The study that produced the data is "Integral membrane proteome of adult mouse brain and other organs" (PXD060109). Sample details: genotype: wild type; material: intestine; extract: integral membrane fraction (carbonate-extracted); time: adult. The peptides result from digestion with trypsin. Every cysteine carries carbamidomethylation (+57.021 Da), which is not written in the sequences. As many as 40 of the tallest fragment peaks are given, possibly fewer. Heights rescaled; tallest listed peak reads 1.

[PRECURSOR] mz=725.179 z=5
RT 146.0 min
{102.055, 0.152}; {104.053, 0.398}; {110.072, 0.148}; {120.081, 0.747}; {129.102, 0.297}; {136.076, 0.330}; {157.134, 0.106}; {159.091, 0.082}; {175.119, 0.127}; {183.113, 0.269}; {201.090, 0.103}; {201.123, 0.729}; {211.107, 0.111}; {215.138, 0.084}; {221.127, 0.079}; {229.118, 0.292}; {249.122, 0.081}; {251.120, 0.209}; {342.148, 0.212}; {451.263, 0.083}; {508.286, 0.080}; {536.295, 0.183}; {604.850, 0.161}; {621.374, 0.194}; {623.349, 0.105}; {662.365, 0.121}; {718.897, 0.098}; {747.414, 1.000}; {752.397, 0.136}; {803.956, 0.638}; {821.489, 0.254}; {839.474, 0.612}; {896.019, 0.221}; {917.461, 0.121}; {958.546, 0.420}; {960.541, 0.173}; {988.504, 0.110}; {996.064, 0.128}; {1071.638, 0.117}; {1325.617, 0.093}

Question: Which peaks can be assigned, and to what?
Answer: y1 at 175.119, y3 at 451.263, y5 at 621.374, y7 at 821.489, y8 at 958.546, y9 at 1071.638, y10^2 at 604.850, y11^2 at 662.365, y12^2 at 718.897, y13^2 at 747.414, y14^2 at 803.956, y15^2 at 839.474, y16^2 at 896.019, y17^2 at 960.541, y18^2 at 996.064, b2 at 229.118, b2-H2O at 211.107, b3-H2O at 342.148, a1 at 102.055, a2 at 201.123, int(FT-CO) at 221.127, int(FT) at 249.122, imm. M at 104.053, imm. H at 110.072, imm. F at 120.081, imm. Y at 136.076

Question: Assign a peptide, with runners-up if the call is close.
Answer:
* EVMFTEEDVKFYLAELALGLDHLHSLGIIYR: almost certain, 99%

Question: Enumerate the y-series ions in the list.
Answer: y1, y3, y5, y7, y8, y9, y10, y11, y12, y13, y14, y15, y16, y17 and y18.

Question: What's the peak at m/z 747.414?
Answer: The identity of the m/z 747.414 peak is y13^2: the last 13 residues (GLDHLHSLGIIYR), charge 2+.